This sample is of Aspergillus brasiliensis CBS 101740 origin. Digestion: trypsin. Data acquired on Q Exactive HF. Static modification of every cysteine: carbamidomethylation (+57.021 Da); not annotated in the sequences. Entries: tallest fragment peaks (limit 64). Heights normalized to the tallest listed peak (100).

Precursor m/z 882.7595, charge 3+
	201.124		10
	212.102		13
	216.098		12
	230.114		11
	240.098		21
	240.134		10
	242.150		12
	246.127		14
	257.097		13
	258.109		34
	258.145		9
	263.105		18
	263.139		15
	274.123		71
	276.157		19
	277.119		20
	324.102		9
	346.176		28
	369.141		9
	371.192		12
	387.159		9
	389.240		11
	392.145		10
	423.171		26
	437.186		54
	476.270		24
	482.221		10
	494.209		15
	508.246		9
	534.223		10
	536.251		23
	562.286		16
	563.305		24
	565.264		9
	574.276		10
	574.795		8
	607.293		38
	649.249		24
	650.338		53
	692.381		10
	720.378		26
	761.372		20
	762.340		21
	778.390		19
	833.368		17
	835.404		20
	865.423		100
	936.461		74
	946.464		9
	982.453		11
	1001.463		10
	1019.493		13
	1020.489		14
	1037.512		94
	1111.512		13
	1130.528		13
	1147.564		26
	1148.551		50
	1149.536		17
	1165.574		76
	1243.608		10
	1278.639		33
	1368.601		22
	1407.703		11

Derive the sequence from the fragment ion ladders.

A neutral mass of 2645.257 Da follows from the precursor at m/z 882.7595 with charge 3+.

Stepping through the y ions from the C-terminus, beginning from water plus a proton (19.018):
y2 276.157: +257.139 = a gap, perhaps E + K, or R + T
y3 389.240: +113.083 = L/I
y4 476.270: +87.030 = S
y5 563.305: +87.035 = S
y6 650.338: +87.033 = S
y7 778.390: +128.052 = Q
y8 865.423: +87.033 = S
y9 936.461: +71.038 = A
y10 1037.512: +101.051 = T
y11 1165.574: +128.062 = Q
y12 1278.639: +113.065 = L/I
The gap from the last y ion to the whole peptide (MH+) is 1367.62, which corresponds to an unassigned stretch

Reading the b ions from the N-terminus, with a proton (1.007) as the start:
b2 274.123: +273.116 = a gap, perhaps C(+57.02) + L/I, or S + W
b3 437.186: +163.063 = Y
b4 536.251: +99.065 = V
b5 607.293: +71.042 = A
b6 720.378: +113.085 = L/I
b7 835.404: +115.026 = D
b8 982.453: +147.049 = F
b9 1111.512: +129.059 = E
b11 1368.601: +257.089 = a gap, perhaps C(+57.02) + P, or E + Q

Partial sequence: {273.116}YVALDFE{257.089}LQTASQSSSL{257.139}. L is written for L/I.

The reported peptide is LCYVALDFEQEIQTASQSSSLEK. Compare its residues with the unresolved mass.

273.116: LC[+57.0215], 273.115 by calculation
257.089: QE, 257.101 by calculation
257.139: EK, 257.138 by calculation
Total: 2645.253 Da calculated, 2645.257 Da from the precursor.

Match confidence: confident, 99%
Interpreted peaks: 276.157 y2; 389.240 y3; 476.270 y4; 563.305 y5; 650.338 y6; 778.390 y7; 865.423 y8; 936.461 y9; 1037.512 y10; 1165.574 y11; 1278.639 y12; 1407.703 y13; 1020.489 y18(2+); 274.123 b2; 437.186 b3; 536.251 b4; 607.293 b5; 720.378 b6; 835.404 b7; 982.453 b8; 1111.512 b9; 1368.601 b11; 258.145 y2-18; 761.372 y7-17; 1019.493 y10-18; 1147.564 y11-18; 1148.551 y11-17; 574.276 y11-18(2+); 246.127 a2; 692.381 a6; 201.124 internal SL; 212.102 internal QT-18; 216.098 internal SQ; 230.114 internal QT; 240.098 internal EQ-18; 242.150 internal IQ; 258.109 internal EQ; 263.105 internal DF; 263.139 internal YV; 277.119 internal FE; 324.102 internal CY; 371.192 internal QEI; 392.145 internal DFE; 423.171 internal CYV; 494.209 internal CYVA; 534.223 internal FEQE